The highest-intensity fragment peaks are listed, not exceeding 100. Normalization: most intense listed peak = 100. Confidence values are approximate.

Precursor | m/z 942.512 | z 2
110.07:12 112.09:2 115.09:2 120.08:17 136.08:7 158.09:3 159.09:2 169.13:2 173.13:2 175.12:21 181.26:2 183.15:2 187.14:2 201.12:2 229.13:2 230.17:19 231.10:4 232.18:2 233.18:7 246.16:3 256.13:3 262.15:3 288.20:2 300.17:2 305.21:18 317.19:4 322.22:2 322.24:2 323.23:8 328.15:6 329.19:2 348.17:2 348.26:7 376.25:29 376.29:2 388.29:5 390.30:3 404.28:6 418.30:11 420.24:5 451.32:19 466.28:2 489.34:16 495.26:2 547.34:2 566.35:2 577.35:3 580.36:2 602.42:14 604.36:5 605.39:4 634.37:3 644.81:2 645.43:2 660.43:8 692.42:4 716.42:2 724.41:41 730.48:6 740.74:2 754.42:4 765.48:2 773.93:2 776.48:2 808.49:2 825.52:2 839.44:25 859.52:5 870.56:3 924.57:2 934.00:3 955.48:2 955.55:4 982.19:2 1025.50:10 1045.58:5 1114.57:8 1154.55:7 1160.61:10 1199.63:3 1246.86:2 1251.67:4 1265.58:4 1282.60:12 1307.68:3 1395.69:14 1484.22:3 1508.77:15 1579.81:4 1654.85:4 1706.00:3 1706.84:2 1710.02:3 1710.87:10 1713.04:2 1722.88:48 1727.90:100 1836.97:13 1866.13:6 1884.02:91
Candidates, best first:
- [+304.2071]-ALLQEAN[+0.9840]DFFIAAR (99%)
PTMs: a TMTpro tag on the N-terminus and deamidation on N7
Molecular formula: C80[13C]7H135N19[15N]2O25
Calculated monoisotopic mass: 1883.0114 Da
Matched intensity: 48%
Source protein: LOW QUALITY PROTEIN: coiled-coil domain-containing protein 141 (CCDC141, A0A9F2N2T5)
Protein positions: 351-364
Taxon: Python bivittatus
Observed mass: 1883.009 Da
Order not shown by the fragments: A6-N7, F10-I11
Labelled peaks: 112.09 -> immonium R-NH3; 120.08 -> immonium F; 158.09 -> y1-NH3; 175.12 -> y1; 229.13 -> y2-NH3; 246.16 -> y2; 300.17 -> y3-NH3; 305.21 -> tag ion; 317.19 -> y3; 348.26 -> a1; 376.25 -> b1; 489.34 -> b2; 577.35 -> y5; 602.42 -> b3; 724.41 -> y6; 730.48 -> b4; 839.44 -> y7; 859.52 -> b5; 934.00 -> prec-NH3++; 1025.50 -> y9; 1045.58 -> b7; 1154.55 -> y10; 1160.61 -> b8; 1265.58 -> y11-NH3; 1282.60 -> y11; 1307.68 -> b9; 1395.69 -> y12; 1508.77 -> y13; 1884.02 -> prec

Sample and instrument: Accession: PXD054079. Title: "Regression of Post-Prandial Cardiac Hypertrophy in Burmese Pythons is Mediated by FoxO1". Organism(s): Python bivittatus. Sample conditions: material: heart ventricle tissue; mixed: pooled feeding timepoints (TMT multiplex). Proteins were cut into peptides with trypsin. Instrument = Q Exactive HF-X. Where isotope peaks gave a fragment's charge, it was converted to its singly charged m/z.